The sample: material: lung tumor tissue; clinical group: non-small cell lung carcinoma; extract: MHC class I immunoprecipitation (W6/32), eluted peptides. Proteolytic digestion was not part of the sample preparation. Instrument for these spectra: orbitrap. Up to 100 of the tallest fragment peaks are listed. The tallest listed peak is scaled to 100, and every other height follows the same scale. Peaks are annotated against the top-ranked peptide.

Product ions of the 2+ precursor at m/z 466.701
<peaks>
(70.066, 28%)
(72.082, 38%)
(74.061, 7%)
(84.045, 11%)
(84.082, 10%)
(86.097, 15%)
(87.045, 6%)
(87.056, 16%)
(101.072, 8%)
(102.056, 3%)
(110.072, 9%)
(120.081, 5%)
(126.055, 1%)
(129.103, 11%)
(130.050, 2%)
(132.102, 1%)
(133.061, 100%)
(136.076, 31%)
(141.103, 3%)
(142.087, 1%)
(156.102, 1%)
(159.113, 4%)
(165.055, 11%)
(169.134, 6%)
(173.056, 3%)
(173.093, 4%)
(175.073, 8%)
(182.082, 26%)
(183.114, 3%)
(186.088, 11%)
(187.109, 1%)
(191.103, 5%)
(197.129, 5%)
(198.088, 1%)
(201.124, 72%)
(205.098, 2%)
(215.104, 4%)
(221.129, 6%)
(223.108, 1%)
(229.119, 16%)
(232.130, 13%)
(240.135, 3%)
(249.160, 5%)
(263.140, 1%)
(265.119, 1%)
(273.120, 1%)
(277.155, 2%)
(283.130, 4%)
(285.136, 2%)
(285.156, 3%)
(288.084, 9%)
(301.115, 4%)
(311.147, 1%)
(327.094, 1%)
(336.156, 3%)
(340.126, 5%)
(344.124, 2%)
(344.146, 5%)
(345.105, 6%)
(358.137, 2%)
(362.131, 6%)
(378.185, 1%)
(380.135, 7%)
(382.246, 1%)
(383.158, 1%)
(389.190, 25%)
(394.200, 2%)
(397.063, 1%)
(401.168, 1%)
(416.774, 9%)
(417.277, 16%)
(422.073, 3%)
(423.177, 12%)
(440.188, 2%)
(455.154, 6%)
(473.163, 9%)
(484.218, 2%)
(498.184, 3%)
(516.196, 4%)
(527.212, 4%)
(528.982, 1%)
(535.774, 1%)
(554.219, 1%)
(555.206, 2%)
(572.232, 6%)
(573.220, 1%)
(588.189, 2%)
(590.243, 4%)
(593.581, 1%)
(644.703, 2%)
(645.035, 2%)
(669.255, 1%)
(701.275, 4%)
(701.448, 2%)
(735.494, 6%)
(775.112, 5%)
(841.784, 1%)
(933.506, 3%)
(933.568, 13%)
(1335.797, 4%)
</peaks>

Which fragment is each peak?
y1 at 133.061 | y2 at 232.130 | b2 at 229.119 | b3 at 344.146 | b4 at 401.168 | b5 at 516.196 | b6 at 573.220 | b7 at 701.275 | y2-NH3 at 215.104 | y6-NH3 at 572.232 | b4-H2O at 383.158 | b5-H2O at 498.184 | b6-H2O at 555.206 | a2 at 201.124 | GQV internal at 285.156 | DGD internal at 288.084 | DGQ internal at 301.115 | DGDG internal at 345.105 | GDGQ internal at 358.137 | immonium V at 72.082 | immonium Q-NH3 at 84.045 | immonium L/I at 86.097 | immonium N at 87.056 | immonium Q at 101.072

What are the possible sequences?
* DIDGDGQVN (0.99)